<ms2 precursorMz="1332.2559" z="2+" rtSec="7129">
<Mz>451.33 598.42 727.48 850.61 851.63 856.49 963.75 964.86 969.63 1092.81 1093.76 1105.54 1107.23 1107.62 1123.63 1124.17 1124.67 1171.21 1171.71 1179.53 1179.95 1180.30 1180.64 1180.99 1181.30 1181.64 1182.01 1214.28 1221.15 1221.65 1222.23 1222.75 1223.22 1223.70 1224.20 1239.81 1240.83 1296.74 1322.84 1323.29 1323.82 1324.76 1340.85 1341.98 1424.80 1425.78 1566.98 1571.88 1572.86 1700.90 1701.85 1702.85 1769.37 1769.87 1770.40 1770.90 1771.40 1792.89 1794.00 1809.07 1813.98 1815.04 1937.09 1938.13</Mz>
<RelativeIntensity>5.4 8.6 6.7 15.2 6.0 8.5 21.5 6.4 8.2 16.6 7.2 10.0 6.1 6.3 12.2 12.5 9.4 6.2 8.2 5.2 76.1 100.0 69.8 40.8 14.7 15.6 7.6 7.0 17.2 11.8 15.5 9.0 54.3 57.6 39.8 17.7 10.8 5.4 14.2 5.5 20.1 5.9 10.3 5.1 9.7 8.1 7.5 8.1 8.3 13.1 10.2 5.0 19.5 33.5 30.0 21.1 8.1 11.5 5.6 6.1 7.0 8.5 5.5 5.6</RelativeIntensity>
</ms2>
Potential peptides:
  [+304.2054]-IK[+304.2054]IEFTPEQIEEFK[+304.2054] (almost certain, 99%)
PTMs: an iTRAQ 8-plex tag on the N-terminus, an iTRAQ 8-plex tag on K2 and an iTRAQ 8-plex tag on K14; Elemental formula: C103[13C]21H199N26[15N]3O34; Theoretical neutral mass: 2662.5350 Da; From protein: Myosin light chain 3 (Myl3, P16409); Residues: 47-60; Species: Rattus norvegicus
Ions assigned: b3 (963.75), b5 (1239.81), b4 (1092.81), b2 (850.61), b6-H2O (1322.84), y11 (1700.90), y13++ (1123.63), b5 iso1 (1240.83), b6 (1340.85), y11 iso1 (1701.85), y9 (1424.80), y2 (598.42), y4 (856.49), y12 iso1 (1815.04), y10 iso1 (1572.86), y5 (969.63), y9 iso1 (1425.78), y10 (1571.88), b8 (1566.98), b4 iso1 (1093.76), y12 (1813.98), y3 (727.48), b3 iso1 (964.86), b13++ (1107.23), b2 iso1 (851.63), b11 iso1 (1938.13), b11 (1937.09), parent-H2O++ (1323.29), y1 (451.33), b6 iso1 (1341.98)

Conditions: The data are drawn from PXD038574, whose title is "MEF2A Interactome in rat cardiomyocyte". The origin of the sample is Rattus norvegicus. Conditions of this sample: strain: Sprague Dawley; material: primary neonatal cardiomyocytes; treatment: anti-Flag immunoprecipitation; medium: DMEM/F12 with 10% fetal bovine serum; mixed conditions: 3 Flag-MEF2A transfected and 3 non-transfected control IPs. The peptides result from digestion with trypsin. MS/MS on Orbitrap Fusion, fragmentation by CID. Fragments were measured at unit resolution, so match them within 0.5 m/z.